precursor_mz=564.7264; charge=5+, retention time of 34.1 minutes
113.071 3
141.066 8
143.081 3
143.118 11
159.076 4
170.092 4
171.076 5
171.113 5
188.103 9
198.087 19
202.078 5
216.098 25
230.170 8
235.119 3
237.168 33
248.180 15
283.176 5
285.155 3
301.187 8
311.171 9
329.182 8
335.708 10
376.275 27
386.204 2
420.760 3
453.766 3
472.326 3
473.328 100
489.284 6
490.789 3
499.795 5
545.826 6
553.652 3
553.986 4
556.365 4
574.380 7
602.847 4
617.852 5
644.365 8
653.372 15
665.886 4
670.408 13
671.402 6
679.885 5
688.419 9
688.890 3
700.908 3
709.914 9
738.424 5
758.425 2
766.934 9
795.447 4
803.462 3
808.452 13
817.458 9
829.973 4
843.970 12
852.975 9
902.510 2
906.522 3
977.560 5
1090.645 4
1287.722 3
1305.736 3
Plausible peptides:
- (+229.16)-NTLPHLSELALGGTAVGTGLNTPK(+229.16) [confident]
Chemical formula: C119[13C]8H213N31[15N]2O38
Mass error: -0.1 ppm
Matched intensity: 76%
Backbone bonds with an ion: 12 of 23
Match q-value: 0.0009
Protein match: Fumarate hydratase class II (fumC, A0A411DP64)
Order taken from the database: N1-L9, G17-L20
Interpreted peaks: internal-GT-H2O at 141.066, internal-LG-CO at 143.118, internal-GT at 159.076, internal-LG at 171.113, internal-NT-CO at 188.103, internal-NT-H2O at 198.087, internal-NT at 216.098, tag ion at 230.170, internal-PH at 235.119, y_2++ at 237.168, internal-GLN at 285.155, internal-LNT-H2O at 311.171, internal-LNT at 329.182, y_4-H2O++ at 335.708, y_1 at 376.275, internal-TGLN at 386.204, y_6-H2O++ at 420.760, y_2 at 473.328, y_8-H2O++ at 499.795, y_3-H2O at 556.365, y_3 at 574.380, b_9++ at 617.852, b_10++ at 653.372, y_4-H2O at 670.408, y_4 at 688.419, b_11-H2O++ at 700.908, b_11++ at 709.914, b_12++ at 738.424, b_13-NH3++ at 758.425, b_13++ at 766.934, b_14-H2O++ at 808.452, b_14++ at 817.458, b_15-H2O++ at 843.970, b_15++ at 852.975, b_16++ at 902.510, b_10 at 1305.736

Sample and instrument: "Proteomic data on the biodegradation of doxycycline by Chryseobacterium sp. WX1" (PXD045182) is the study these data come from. The sample material stems from Chryseobacterium sp. P567. A doxycycline-degrading bacterium, Chryseobacterium sp. WX1, was studied to understand the molecular basis of doxycycline degradation. Cells were grown in triplicate in degradation medium with or without doxycycline (50 mg/L) for 24 h, and proteomes were compared by TMT-labelled quantitative proteomics, with the pooled TMT sample fractionated into 14 runs. Sample conditions: strain: WX1; material: cells; time: 24 h; medium: doxycycline degradation medium. Digestion: trypsin. Peptides were fragmented with HCD and the spectra were recorded on Orbitrap Exploris 480.